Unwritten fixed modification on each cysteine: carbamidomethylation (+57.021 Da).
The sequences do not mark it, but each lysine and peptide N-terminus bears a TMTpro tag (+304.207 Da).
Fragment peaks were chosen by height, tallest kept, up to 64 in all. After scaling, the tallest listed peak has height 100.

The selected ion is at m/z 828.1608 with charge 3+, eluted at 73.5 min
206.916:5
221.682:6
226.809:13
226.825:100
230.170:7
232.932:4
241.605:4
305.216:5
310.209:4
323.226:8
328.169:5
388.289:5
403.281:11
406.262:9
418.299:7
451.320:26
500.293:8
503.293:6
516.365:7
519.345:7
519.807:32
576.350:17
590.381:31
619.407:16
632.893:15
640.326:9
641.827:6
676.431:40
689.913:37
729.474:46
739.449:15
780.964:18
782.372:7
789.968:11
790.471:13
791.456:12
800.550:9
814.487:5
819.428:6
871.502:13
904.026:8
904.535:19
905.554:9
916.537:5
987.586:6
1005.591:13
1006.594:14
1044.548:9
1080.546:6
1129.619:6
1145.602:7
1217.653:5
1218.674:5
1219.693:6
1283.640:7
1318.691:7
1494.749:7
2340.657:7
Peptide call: KEGDLLNVTLDGPAK
Est. probability: 99%
Modified residues: only the fixed ones
Formula: C92[13C]21H191N21[15N]6O33
Calculated mass: 2481.4624 Da
Mass error: -0.7 ppm
Matched intensity: 44%
Cleavages seen: 10 of 14
Residues the ladder does not order: K1-D4, P13-A14
Peak labels: 305.216 [tag ion], 310.209 [y3^2+], 451.320 [y1], 503.293 [y7^2+], 519.807 [b4^2+], 576.350 [b5^2+], 619.407 [y3], 632.893 [b6^2+], 676.431 [y4], 689.913 [b7^2+], 739.449 [b8^2+], 780.964 [b9-H2O^2+], 789.968 [b9^2+], 790.471 [b9^2+ isotope], 791.456 [y5], 904.026 [b11^2+], 904.535 [y6], 987.586 [y7-H2O], 1005.591 [y7], 1006.594 [y7 isotope]

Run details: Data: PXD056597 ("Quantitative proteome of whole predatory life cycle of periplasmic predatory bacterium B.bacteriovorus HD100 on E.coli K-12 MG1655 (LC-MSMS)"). The sample derives from Bdellovibrio bacteriovorus HD100. Sample details: strain: HD100 and K-12 MG1655; material: cell pellet; genotype: wild type; medium: Ca/HEPES buffer. Proteolysis: trypsin. The instrument used was Orbitrap Fusion Lumos.